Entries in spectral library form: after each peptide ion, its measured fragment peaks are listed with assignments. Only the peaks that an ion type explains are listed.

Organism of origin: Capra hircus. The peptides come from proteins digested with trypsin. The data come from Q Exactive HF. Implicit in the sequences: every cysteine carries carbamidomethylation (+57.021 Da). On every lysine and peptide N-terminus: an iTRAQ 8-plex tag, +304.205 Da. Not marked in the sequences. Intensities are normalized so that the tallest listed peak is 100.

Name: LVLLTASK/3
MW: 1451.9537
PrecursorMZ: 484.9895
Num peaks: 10
305.208 16 tag ion
390.292 6 a1
418.292 76 b1
451.313 28 y1
489.361 7 a2
517.360 100 b2
538.349 25 y2
609.386 11 y3
630.447 49 b3
710.430 8 y4
Posterior probability: 99%